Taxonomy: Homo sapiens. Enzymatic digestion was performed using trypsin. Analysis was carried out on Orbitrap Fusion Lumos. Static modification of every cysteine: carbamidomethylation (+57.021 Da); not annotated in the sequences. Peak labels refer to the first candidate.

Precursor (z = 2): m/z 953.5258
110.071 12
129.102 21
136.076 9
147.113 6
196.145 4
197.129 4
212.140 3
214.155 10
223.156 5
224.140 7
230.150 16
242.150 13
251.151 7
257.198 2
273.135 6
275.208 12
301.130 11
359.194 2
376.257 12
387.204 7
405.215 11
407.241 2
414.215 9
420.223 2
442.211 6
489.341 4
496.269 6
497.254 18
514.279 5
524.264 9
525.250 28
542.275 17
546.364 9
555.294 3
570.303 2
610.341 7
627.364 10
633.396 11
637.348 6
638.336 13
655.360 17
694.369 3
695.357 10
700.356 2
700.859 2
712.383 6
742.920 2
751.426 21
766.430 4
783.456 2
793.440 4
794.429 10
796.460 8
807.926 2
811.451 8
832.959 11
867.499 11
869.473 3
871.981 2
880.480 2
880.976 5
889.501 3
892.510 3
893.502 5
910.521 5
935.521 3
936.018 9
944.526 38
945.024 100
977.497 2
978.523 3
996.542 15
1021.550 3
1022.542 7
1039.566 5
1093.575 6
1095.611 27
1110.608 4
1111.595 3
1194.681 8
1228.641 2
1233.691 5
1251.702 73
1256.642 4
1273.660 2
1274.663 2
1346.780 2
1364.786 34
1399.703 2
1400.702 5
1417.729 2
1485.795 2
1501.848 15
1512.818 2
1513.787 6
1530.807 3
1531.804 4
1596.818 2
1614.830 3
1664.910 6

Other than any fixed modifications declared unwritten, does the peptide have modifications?
No, none to report.

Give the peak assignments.
mz,ion
147.113,y1+
275.208,y2+
376.257,y3+
489.341,y4+
546.364,y5+
633.396,y6+
796.460,y7+
867.499,y8+
996.542,y9+
1095.611,y10+
1194.681,y11+
1251.702,y12+
1364.786,y13+
1501.848,y14+
751.426,y14++
1664.910,y15+
832.959,y15++
889.501,y16++
242.150,b2+
405.215,b3+
542.275,b4+
655.360,b5+
712.383,b6+
811.451,b7+
910.521,b8+
1039.566,b9+
1110.608,b10+
1273.660,b11+
1417.729,b13+
1530.807,b14+
880.480,b16++
129.102,y1-H2O+
257.198,y2-H2O+
978.523,y9-H2O+
1233.691,y12-H2O+
1346.780,y13-H2O+
742.920,y14-NH3++
224.140,b2-H2O+
387.204,b3-H2O+
524.264,b4-H2O+
525.250,b4-NH3+
637.348,b5-H2O+
638.336,b5-NH3+
694.369,b6-H2O+
695.357,b6-NH3+
793.440,b7-H2O+
794.429,b7-NH3+
892.510,b8-H2O+
893.502,b8-NH3+
1021.550,b9-H2O+
1022.542,b9-NH3+
1093.575,b10-NH3+
1256.642,b11-NH3+
1399.703,b13-H2O+
1400.702,b13-NH3+
700.356,b13-H2O++
1513.787,b14-NH3+
1614.830,b15-NH3+
214.155,a2+
514.279,a4+
627.364,a5+
783.456,a7+
944.526,prec-H2O++
945.024,prec-NH3++
212.140,TK-H2O internal
223.156,HL-CO internal
230.150,TK internal
251.151,HL internal
273.135,YH-CO internal
301.130,YH internal
359.194,SGLT internal
407.241,HLGV internal
414.215,LYH internal
110.071,immonium H
136.076,immonium Y
700.859,b13-H2O++ isotope
1274.663,b11+ isotope
1531.804,b14+ isotope

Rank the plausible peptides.
QLYHLGVVEAYSGLTKK
Chance of being right: 0.99